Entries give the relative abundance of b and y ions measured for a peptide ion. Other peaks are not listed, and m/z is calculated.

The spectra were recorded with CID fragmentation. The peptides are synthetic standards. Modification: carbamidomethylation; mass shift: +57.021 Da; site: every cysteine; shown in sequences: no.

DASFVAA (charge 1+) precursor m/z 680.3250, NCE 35
m/z=591.28, I=0.890 b6+
m/z=520.24, I=1.000 b5+
m/z=494.26, I=0.040 y5+
m/z=421.17, I=0.120 b4+
m/z=407.23, I=0.020 y4+

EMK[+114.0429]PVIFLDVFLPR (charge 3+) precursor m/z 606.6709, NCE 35
m/z=1187.61, I=0.020 b9+
m/z=1006.57, I=0.040 y8+
m/z=959.50, I=0.070 b7+
m/z=859.50, I=0.070 y7+
m/z=844.98, I=0.010 y13++
m/z=812.43, I=0.090 b6+
m/z=779.46, I=0.090 y12++
m/z=773.92, I=0.210 b12++
m/z=746.42, I=0.470 y6+
m/z=717.38, I=0.360 b11++
m/z=699.35, I=0.060 b5+
m/z=658.39, I=0.050 y11++
m/z=643.84, I=0.630 b10++
m/z=631.39, I=0.220 y5+
m/z=600.28, I=0.030 b4+
m/z=594.31, I=0.090 b9++
m/z=560.33, I=0.070 y9++
m/z=536.80, I=0.200 b8++
m/z=532.32, I=1.000 y4+
m/z=503.79, I=0.120 y8++
m/z=503.23, I=0.120 b3+
m/z=480.25, I=0.080 b7++
m/z=430.26, I=0.060 y7++
m/z=385.26, I=0.580 y3+
m/z=373.71, I=0.030 y6++
m/z=316.20, I=0.030 y5++
m/z=272.17, I=0.370 y2+
m/z=261.09, I=0.040 b2+

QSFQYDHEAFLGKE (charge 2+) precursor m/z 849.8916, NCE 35
m/z=1423.63, I=0.065 b12+
m/z=1366.61, I=0.161 b11+
m/z=1336.62, I=0.032 y11+
m/z=1253.52, I=0.161 b10+
m/z=1208.56, I=0.161 y10+
m/z=1106.45, I=0.097 b9+
m/z=1045.49, I=0.161 y9+
m/z=1035.42, I=0.032 b8+
m/z=930.47, I=0.226 y8+
m/z=793.41, I=0.129 y7+
m/z=785.86, I=0.387 y13++
m/z=776.36, I=1.000 b13++
m/z=769.32, I=0.129 b6+
m/z=742.35, I=0.161 y12++
m/z=712.32, I=0.129 b12++
m/z=683.81, I=0.065 b11++
m/z=668.81, I=0.097 y11++
m/z=664.37, I=0.097 y6+
m/z=627.26, I=0.032 b10++
m/z=604.78, I=0.065 y10++
m/z=593.33, I=0.161 y5+
m/z=523.25, I=0.032 y9++
m/z=446.26, I=0.129 y4+
m/z=333.18, I=0.129 y3+
m/z=276.16, I=0.065 y2+

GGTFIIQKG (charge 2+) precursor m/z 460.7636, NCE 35
m/z=806.48, I=0.020 y7+
m/z=717.39, I=0.390 b7+
m/z=705.43, I=0.230 y6+
m/z=589.33, I=0.460 b6+
m/z=558.36, I=0.460 y5+
m/z=476.25, I=0.560 b5+
m/z=445.28, I=0.740 y4+
m/z=432.25, I=0.030 y8++
m/z=423.25, I=1.000 b8++
m/z=403.74, I=0.240 y7++
m/z=363.17, I=0.150 b4+
m/z=353.22, I=0.040 y6++
m/z=332.19, I=0.290 y3+
m/z=216.10, I=0.100 b3+
m/z=204.13, I=0.420 y2+

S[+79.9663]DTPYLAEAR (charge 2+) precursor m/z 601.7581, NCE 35
m/z=1028.40, I=0.030 b9+
m/z=957.36, I=0.130 b8+
m/z=920.48, I=0.050 y8+
m/z=828.32, I=0.130 b7+
m/z=819.44, I=0.950 y7+
m/z=757.28, I=0.180 b6+
m/z=722.38, I=0.040 y6+
m/z=644.20, I=0.070 b5+
m/z=559.32, I=0.210 y5+
m/z=481.13, I=0.020 b4+
m/z=460.75, I=0.140 y8++
m/z=446.24, I=0.470 y4+
m/z=410.22, I=0.160 y7++
m/z=384.08, I=1.000 b3+
m/z=375.20, I=0.400 y3+
m/z=361.70, I=0.010 y6++
m/z=283.03, I=0.120 b2+
m/z=280.16, I=0.040 y5++
m/z=246.16, I=0.140 y2+
m/z=175.12, I=0.020 y1+

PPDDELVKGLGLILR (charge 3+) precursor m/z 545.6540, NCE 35
m/z=968.66, I=0.020 y9+
m/z=951.48, I=0.020 b9+
m/z=894.46, I=0.080 b8+
m/z=869.59, I=0.090 y8+
m/z=769.45, I=0.740 y14++
m/z=766.36, I=0.410 b7+
m/z=741.50, I=0.630 y7+
m/z=730.92, I=0.030 b14++
m/z=720.92, I=0.160 y13++
m/z=684.48, I=0.130 y6+
m/z=674.38, I=0.030 b13++
m/z=667.29, I=0.130 b6+
m/z=663.41, I=0.270 y12++
m/z=617.84, I=0.020 b12++
m/z=605.90, I=0.250 y11++
m/z=571.39, I=0.430 y5+
m/z=561.30, I=0.020 b11++
m/z=554.21, I=0.080 b5+
m/z=532.78, I=0.090 b10++
m/z=514.37, I=0.160 y4+
m/z=484.83, I=1.000 y9++
m/z=476.24, I=0.090 b9++
m/z=447.73, I=0.040 b8++
m/z=435.30, I=0.230 y8++
m/z=425.17, I=0.210 b4+
m/z=401.29, I=0.080 y3+
m/z=371.25, I=0.030 y7++
m/z=342.74, I=0.020 y6++
m/z=310.14, I=0.090 b3+
m/z=288.20, I=0.040 y2+
m/z=286.20, I=0.020 y5++
m/z=201.15, I=0.020 y3++
m/z=195.11, I=0.010 b2+
m/z=175.12, I=0.040 y1+

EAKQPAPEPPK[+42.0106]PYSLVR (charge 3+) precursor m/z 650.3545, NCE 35
m/z=1098.63, I=0.040 y9+
m/z=1001.58, I=0.040 y8+
m/z=874.99, I=0.010 y15++
m/z=851.43, I=0.170 b8+
m/z=810.94, I=0.010 y14++
m/z=746.91, I=0.060 y13++
m/z=734.42, I=0.120 y6+
m/z=662.87, I=0.140 y11++
m/z=625.33, I=0.040 b6+
m/z=608.32, I=0.070 b11++
m/z=549.82, I=1.000 y9++
m/z=501.29, I=0.020 y8++
m/z=474.30, I=0.020 y4+
m/z=457.24, I=0.020 b4+
m/z=367.71, I=0.040 y6++

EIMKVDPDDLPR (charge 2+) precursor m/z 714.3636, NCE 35
m/z=1185.59, I=0.070 y10+
m/z=1156.56, I=0.050 b10+
m/z=1054.55, I=0.150 y9+
m/z=1043.47, I=0.410 b9+
m/z=928.44, I=0.210 b8+
m/z=926.46, I=0.700 y8+
m/z=827.39, I=0.780 y7+
m/z=649.84, I=0.070 y11++
m/z=627.31, I=0.020 b11++
m/z=615.31, I=0.070 y5+
m/z=601.34, I=0.290 b5+
m/z=593.30, I=0.400 y10++
m/z=527.78, I=0.290 y9++
m/z=522.24, I=0.010 b9++
m/z=502.27, I=0.130 b4+
m/z=500.28, I=0.960 y4+
m/z=463.73, I=0.020 y8++
m/z=385.26, I=1.000 y3+
m/z=374.17, I=0.050 b3+
m/z=356.68, I=0.070 y6++
m/z=272.17, I=0.090 y2+
m/z=243.13, I=0.080 b2+

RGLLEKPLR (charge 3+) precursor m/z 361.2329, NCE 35
m/z=697.44, I=0.060 b6+
m/z=642.39, I=0.020 y5+
m/z=569.34, I=0.550 b5+
m/z=513.35, I=0.110 y4+
m/z=463.30, I=0.020 y8++
m/z=454.29, I=0.030 b8++
m/z=440.30, I=0.280 b4+
m/z=385.26, I=1.000 y3+
m/z=349.22, I=0.010 b6++
m/z=327.21, I=0.090 b3+
m/z=321.70, I=0.010 y5++
m/z=288.20, I=0.060 y2+
m/z=257.18, I=0.050 y4++
m/z=193.13, I=0.130 y3++
m/z=175.12, I=0.080 y1+

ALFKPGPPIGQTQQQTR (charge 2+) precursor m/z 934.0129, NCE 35
m/z=1407.73, I=1.000 y13+
m/z=1310.68, I=0.080 y12+
m/z=1253.66, I=0.140 y11+
m/z=1156.61, I=0.030 y10+
m/z=946.47, I=0.070 y8+
m/z=921.56, I=0.020 b9+
m/z=898.49, I=0.010 y16++
m/z=889.45, I=0.020 y7+
m/z=841.95, I=0.090 y15++
m/z=768.42, I=0.210 y14++
m/z=761.39, I=0.030 y6+
m/z=704.37, I=0.280 y13++
m/z=660.34, I=0.010 y5+
m/z=627.33, I=0.160 y11++
m/z=614.37, I=0.030 b6+
m/z=557.34, I=0.010 b5+
m/z=532.28, I=0.020 y4+
m/z=460.29, I=0.010 b4+
m/z=332.20, I=0.030 b3+
m/z=276.17, I=0.040 y2+

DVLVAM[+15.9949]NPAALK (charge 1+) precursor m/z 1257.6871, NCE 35
m/z=1142.66, I=0.920 y11+
m/z=1111.58, I=1.000 b11+
m/z=1043.59, I=0.270 y10+
m/z=998.50, I=0.510 b10+
m/z=930.51, I=0.200 y9+
m/z=927.46, I=0.210 b9+
m/z=856.42, I=0.030 b8+
m/z=831.44, I=0.570 y8+
m/z=760.40, I=0.230 y7+
m/z=759.37, I=0.170 b7+
m/z=645.33, I=0.180 b6+
m/z=613.37, I=0.510 y6+
m/z=499.32, I=0.740 y5+
m/z=498.29, I=0.080 b5+
m/z=427.26, I=0.080 b4+

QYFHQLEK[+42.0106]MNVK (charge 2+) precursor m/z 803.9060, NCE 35
m/z=1478.75, I=0.060 y11+
m/z=1460.70, I=0.180 b11+
m/z=1361.63, I=0.060 b10+
m/z=1315.68, I=0.390 y10+
m/z=1247.59, I=0.230 b9+
m/z=1168.61, I=0.760 y9+
m/z=1116.55, I=0.220 b8+
m/z=1031.56, I=0.800 y8+
m/z=946.44, I=0.300 b7+
m/z=903.50, I=0.990 y7+
m/z=817.40, I=0.210 b6+
m/z=790.41, I=0.590 y6+
m/z=739.88, I=1.000 y11++
m/z=730.85, I=0.950 b11++
m/z=704.32, I=0.300 b5+
m/z=681.32, I=0.260 b10++
m/z=661.37, I=0.770 y5+
m/z=658.34, I=0.720 y10++
m/z=624.30, I=0.050 b9++
m/z=584.81, I=0.720 y9++
m/z=576.26, I=0.230 b4+
m/z=558.78, I=0.290 b8++
m/z=516.28, I=0.140 y8++
m/z=491.26, I=0.450 y4+
m/z=473.72, I=0.040 b7++
m/z=452.25, I=0.060 y7++
m/z=439.20, I=0.160 b3+
m/z=360.22, I=0.190 y3+
m/z=292.13, I=0.080 b2+
m/z=246.18, I=0.110 y2+

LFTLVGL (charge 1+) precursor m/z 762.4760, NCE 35
m/z=649.39, I=0.020 y6+
m/z=631.38, I=0.370 b6+
m/z=574.36, I=1.000 b5+
m/z=502.32, I=0.100 y5+
m/z=475.29, I=0.200 b4+
m/z=401.28, I=0.030 y4+
m/z=362.21, I=0.070 b3+
m/z=288.19, I=0.020 y3+